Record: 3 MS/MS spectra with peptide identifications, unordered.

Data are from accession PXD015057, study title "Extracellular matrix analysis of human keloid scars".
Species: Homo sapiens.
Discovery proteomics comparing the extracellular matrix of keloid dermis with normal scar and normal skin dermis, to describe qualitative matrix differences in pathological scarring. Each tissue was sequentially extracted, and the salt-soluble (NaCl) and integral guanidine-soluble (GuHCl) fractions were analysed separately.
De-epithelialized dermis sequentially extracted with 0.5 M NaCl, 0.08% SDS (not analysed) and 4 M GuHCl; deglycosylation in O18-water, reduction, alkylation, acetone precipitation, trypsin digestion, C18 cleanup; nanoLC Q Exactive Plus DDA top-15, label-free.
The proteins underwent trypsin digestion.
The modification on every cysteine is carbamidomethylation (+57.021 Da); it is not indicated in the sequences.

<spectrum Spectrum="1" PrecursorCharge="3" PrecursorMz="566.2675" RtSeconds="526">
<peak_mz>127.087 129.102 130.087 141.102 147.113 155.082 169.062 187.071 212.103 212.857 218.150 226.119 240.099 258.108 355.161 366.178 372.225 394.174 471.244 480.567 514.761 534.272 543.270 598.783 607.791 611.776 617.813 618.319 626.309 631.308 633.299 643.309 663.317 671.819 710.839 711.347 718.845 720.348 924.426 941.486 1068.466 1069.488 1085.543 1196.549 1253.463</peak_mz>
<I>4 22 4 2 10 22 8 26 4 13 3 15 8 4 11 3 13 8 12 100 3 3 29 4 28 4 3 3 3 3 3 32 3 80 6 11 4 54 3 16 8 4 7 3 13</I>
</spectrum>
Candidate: EGAPGAEGSPGRDGSPGAK
Confidence: near certain
PTMs: none
Chemical formula: C68H109N23O28
Share of listed intensity explained: 87%
Bond coverage: 12 of 18
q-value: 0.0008
Protein's organism: Homo sapiens
Residues whose order the peaks leave open: E1-G2, P10-R12, D13-S15, P16-G17
What each peak is:
mz,ion
127.09,int. PG-CO
129.10,y1-H2O
130.09,y1-NH3
147.11,y1
155.08,int. PG
169.06,b2-H2O
187.07,b2
218.15,y2
226.12,int. GAP
240.10,b3-H2O
258.11,b3
355.16,b4
372.23,y4
394.17,b5-H2O
471.24,y10++
480.57,y16+++
514.76,y11++
534.27,y12-H2O++
543.27,y12++
598.78,y13-H2O++
607.79,y13++
631.31,y7
643.31,y14++
663.32,y15-NH3++
671.82,y15++
711.35,y16-H2O++
720.35,y16++
941.49,y10
1085.54,y12

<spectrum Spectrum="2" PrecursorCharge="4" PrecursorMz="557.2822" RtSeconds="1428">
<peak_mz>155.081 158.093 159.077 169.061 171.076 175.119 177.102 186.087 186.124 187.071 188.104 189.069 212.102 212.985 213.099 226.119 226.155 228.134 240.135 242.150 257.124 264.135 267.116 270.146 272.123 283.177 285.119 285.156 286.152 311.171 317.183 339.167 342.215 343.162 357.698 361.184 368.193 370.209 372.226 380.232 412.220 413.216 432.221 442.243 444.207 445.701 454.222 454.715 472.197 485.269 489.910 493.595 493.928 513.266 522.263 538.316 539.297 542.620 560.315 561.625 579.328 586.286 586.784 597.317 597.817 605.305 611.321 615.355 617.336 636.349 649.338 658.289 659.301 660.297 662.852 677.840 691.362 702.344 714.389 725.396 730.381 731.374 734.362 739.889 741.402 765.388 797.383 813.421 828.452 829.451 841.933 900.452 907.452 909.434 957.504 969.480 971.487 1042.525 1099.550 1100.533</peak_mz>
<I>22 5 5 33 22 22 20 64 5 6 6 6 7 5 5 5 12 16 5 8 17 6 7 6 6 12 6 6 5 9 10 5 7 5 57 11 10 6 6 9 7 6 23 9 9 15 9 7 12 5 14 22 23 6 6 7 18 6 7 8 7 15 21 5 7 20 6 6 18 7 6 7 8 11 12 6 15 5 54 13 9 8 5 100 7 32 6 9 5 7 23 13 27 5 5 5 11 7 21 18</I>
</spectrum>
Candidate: GQAGVMGFPGPKGAAGEPGKAGER
Confidence: near certain
PTMs: none
Chemical formula: C95H152N30O30S
Share of listed intensity explained: 59%
Bond coverage: 18 of 23
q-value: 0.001
Protein's organism: Homo sapiens
Residues whose order the peaks leave open: G1-Q2, G4-V5, P11-K12, G16-E17, G22-E23
What each peak is:
mz,ion
155.08,int. PG
158.09,a2
159.08,int. GE-CO
169.06,b2-NH3
175.12,y1
186.09,b2
186.12,int. KG
187.07,int. GE
189.07,int. MG
226.16,int. PK
228.13,int. AGV
257.12,b3
283.18,int. GPK
286.15,y2-H2O
357.70,y7++
361.18,y3
380.23,int. PGPK
412.22,int. EPGK
413.22,b5
432.22,y4
493.60,y16+++
493.93,y16+++ iso1
542.62,y17+++
560.32,y5
561.63,y18+++
605.31,y19+++
617.34,y6
662.85,y14++
691.36,y15++
714.39,y7
731.37,y16-NH3++
739.89,y16++
813.42,y17++
841.93,y18++
900.45,y9
907.45,y19++
971.49,y10
1042.53,y11
1099.55,y12

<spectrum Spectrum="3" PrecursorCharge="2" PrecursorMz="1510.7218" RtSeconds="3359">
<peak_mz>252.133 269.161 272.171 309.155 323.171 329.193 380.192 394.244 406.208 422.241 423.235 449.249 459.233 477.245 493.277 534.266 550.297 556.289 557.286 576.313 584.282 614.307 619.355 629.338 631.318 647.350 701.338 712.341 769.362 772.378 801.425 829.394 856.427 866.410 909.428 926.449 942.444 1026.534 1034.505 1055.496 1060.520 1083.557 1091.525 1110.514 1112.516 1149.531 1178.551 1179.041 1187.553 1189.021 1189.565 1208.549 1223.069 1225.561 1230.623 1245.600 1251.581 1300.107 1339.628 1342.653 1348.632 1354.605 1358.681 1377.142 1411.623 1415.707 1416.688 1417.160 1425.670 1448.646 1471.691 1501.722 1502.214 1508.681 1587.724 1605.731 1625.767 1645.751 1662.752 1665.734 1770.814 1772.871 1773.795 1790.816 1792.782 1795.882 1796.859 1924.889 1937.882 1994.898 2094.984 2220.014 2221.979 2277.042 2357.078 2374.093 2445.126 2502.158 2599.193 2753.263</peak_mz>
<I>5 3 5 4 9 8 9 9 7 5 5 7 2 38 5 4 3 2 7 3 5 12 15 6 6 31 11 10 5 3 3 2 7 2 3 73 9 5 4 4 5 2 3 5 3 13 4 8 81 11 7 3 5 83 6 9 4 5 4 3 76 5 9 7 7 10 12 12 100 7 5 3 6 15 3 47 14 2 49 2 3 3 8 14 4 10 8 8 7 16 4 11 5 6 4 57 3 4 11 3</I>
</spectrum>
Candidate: GLPGPPGAPGPQGFQGPPGEP[Oxidation]GEPGASGPMGPR
Confidence: near certain
PTMs: oxidation on P21
Chemical formula: C132H198N38O42S
Share of listed intensity explained: 83%
Bond coverage: 28 of 32
Protein's organism: Homo sapiens
Residues whose order the peaks leave open: G1-L2, P11-Q12, P29-M30, P32-R33
What each peak is:
mz,ion
252.13,int. PGP
272.17,y2
309.16,int. GPPG
323.17,int. PPGA
329.19,y3
380.19,int. PGPQ
394.24,a5
406.21,int. PGPPG
422.24,b5
477.25,int. PGPPGA
557.29,y5
576.31,b7
584.28,int. PGPQGF
614.31,y6
619.36,a8
629.34,b8-H2O
647.35,b8
701.34,y7
772.38,y8
801.43,b10
829.39,y9
909.43,y10-NH3
926.45,y10
1026.53,b12
1055.50,y11
1083.56,b13
1110.51,y23++
1112.52,y12
1178.55,y25-H2O++
1179.04,y25-NH3++
1187.55,y25++
1208.55,y13-NH3
1223.07,y26++
1225.56,y13
1230.62,b14
1251.58,y27++
1300.11,y28++
1339.63,y29-H2O++
1348.63,y29++
1354.61,y14
1358.68,b15
1377.14,y30++
1411.62,y15
1415.71,b16
1417.16,y31-NH3++
1425.67,y31++
1501.72,prec-H2O++
1502.21,prec-NH3++
1508.68,y16
1587.72,y17-H2O
1605.73,y17
1662.75,y18
1773.80,y19-NH3
1790.82,y19
1795.88,b20
1937.88,y20
1994.90,y21
2094.98,b23
2220.01,y23
2277.04,y24
2357.08,y25-NH3
2374.09,y25
2445.13,y26
2502.16,y27
2599.19,y28
2753.26,y30